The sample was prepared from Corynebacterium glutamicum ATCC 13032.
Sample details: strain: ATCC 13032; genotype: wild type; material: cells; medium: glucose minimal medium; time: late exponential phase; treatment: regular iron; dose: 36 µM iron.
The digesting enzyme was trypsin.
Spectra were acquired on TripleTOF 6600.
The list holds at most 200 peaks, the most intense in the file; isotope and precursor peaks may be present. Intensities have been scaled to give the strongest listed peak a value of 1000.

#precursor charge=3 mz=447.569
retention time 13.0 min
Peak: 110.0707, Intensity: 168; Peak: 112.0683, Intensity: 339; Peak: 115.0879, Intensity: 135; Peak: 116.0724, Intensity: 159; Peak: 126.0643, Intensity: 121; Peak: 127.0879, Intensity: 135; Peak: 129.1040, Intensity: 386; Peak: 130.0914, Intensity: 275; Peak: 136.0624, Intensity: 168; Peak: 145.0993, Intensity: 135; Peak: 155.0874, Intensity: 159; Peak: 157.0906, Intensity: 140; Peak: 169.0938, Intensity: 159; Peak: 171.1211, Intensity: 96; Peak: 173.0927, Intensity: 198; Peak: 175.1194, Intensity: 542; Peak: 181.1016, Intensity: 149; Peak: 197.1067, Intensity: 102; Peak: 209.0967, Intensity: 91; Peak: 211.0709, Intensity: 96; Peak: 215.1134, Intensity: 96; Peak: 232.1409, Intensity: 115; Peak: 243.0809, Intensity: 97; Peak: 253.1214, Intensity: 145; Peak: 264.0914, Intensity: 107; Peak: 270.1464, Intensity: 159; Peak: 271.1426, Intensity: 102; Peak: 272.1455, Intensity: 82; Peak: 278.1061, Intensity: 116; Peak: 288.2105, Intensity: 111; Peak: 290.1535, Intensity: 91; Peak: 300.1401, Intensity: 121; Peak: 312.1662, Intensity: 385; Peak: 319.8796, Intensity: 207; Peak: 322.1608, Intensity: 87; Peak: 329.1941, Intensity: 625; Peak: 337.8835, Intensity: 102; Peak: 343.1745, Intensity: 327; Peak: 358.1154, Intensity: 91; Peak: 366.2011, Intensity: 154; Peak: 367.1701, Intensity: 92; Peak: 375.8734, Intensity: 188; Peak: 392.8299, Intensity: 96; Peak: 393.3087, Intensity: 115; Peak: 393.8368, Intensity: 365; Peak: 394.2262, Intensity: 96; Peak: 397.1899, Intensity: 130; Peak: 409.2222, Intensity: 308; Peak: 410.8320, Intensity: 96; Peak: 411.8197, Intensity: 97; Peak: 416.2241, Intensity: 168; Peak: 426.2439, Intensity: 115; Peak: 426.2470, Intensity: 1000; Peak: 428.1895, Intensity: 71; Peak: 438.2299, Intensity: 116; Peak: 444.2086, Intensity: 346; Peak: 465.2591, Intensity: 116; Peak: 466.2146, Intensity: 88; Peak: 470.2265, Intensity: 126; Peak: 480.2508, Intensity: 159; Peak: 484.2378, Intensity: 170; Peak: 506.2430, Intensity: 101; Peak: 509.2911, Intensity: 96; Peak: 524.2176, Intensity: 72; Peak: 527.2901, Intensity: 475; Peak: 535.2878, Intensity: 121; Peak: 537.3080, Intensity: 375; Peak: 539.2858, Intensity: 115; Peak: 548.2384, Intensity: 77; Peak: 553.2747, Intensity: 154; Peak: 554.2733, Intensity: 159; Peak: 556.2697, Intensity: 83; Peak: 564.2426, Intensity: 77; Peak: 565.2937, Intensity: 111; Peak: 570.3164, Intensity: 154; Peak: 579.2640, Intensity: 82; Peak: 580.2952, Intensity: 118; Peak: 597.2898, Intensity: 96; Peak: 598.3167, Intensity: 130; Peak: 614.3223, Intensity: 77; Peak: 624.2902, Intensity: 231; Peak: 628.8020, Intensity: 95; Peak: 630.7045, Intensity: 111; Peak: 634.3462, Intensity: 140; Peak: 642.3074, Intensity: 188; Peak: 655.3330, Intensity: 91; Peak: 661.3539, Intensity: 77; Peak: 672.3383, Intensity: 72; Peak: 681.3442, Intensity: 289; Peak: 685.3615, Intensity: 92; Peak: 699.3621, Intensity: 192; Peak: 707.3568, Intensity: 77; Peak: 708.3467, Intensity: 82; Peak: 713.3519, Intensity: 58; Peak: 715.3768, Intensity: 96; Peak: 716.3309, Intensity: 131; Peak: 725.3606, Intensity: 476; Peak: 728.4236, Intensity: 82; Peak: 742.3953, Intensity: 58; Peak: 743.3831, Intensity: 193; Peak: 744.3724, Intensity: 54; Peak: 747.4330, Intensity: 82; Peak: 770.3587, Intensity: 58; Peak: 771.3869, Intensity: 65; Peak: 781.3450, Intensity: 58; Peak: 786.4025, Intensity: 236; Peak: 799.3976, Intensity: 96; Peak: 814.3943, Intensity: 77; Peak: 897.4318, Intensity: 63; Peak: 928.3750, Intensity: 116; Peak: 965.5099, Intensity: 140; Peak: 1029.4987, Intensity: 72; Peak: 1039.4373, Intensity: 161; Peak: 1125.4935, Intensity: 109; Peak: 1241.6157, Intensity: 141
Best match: ADRTPTTATPPGR - 99%
Modifications: none
Molecular formula: C55H93N19O20
Calculated monoisotopic mass: 1339.6844 Da
Share of listed intensity explained: 25%
Source protein: Two-component system, response regulators consisting of a CheY-like receiver domain and a HTH DNA-binding domain (Cgl2965, Q8NLH7)
Position in protein: 14-26
Stretches of unproven order: A1-R3, T4-P5, T6-A8
Labelled peaks: y1 = 175.1194; y2 = 232.1409; y3 = 329.1941; y4 = 426.2470; y5 = 527.2901; b3 = 343.1745; b5++ = 271.1426; y2-NH3 = 215.1134; y3-NH3 = 312.1662; y4-NH3 = 409.2222; b7-H2O = 725.3606; internal ATP = 270.1464